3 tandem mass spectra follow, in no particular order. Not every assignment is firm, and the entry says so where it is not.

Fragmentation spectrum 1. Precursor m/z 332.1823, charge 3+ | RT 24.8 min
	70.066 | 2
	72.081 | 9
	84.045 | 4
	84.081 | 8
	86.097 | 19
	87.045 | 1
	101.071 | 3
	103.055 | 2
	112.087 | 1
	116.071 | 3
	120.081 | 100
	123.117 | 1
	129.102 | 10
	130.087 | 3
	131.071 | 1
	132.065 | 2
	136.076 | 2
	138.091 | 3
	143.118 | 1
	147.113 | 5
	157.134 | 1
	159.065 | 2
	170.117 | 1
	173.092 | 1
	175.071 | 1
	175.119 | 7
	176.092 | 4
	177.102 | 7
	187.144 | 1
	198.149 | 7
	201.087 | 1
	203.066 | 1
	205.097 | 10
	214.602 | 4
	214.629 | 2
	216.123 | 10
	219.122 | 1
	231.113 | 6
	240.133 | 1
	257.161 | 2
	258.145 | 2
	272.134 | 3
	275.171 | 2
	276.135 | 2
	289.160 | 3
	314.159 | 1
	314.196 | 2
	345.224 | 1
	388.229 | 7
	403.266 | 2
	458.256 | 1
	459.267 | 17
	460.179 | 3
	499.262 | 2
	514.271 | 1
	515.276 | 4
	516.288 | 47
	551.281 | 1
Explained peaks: none made
Ranked matches: no peptide assigned

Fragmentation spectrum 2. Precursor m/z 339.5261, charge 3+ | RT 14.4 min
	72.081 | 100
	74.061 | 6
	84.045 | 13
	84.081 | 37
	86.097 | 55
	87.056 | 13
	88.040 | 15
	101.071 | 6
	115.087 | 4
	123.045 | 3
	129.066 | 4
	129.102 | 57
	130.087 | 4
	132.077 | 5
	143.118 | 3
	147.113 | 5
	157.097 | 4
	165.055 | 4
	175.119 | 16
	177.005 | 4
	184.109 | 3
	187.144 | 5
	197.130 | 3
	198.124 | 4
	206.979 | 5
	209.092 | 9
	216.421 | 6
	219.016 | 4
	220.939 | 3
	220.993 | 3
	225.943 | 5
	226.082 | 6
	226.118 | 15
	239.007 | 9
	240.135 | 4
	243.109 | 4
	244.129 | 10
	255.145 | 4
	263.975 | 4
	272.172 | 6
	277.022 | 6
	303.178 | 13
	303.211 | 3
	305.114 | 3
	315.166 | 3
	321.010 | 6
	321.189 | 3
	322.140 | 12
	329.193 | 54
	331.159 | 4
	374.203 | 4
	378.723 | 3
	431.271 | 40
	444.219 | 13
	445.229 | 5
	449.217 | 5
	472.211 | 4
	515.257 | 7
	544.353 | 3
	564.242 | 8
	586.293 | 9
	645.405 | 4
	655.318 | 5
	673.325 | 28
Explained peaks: y1 +K at 147.113, y1^2 at 74.061, y2 +R at 303.211, y4 +GA at 431.271, y5 +I at 544.353, y6 +T at 645.405, b2 +NQ at 243.109, b4 +QT at 472.211, y1-H2O at 129.102, y1-NH3 at 130.087, y7-NH3^2 at 378.723, b2-NH3 at 226.082, a1 at 87.056, a4 at 444.219, imm. Q-NH3 at 84.045, imm. K-NH3 at 84.081, imm. L/I at 86.097, imm. Q at 101.071
Ranked matches:
1. NQQTIGARK with an M+1 precursor	75%

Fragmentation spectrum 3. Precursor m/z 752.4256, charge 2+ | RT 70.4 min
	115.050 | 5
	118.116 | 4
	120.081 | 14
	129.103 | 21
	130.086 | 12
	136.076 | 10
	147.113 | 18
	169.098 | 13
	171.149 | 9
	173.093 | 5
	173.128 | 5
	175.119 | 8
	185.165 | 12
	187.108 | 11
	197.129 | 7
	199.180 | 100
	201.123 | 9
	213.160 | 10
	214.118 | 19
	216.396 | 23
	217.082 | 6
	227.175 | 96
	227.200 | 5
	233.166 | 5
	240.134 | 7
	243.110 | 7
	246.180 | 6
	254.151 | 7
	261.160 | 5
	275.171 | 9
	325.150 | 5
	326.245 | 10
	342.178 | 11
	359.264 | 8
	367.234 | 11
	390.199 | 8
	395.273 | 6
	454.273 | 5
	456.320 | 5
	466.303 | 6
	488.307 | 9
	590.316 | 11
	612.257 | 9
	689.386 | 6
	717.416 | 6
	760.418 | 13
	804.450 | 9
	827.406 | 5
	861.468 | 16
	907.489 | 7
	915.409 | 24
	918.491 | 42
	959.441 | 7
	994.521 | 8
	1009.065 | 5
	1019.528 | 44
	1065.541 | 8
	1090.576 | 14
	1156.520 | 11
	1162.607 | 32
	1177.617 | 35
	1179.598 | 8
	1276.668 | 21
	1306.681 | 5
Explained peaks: none made
Ranked matches: no peptide assigned

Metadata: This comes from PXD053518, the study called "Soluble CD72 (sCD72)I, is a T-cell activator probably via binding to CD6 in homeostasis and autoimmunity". Sample from Homo sapiens. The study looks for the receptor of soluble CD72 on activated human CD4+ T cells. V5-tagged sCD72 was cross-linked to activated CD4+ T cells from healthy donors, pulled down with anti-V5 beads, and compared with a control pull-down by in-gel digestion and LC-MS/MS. enzyme=trypsin. The mass spectrometer used was Q Exactive HF, with HCD as the fragmentation method.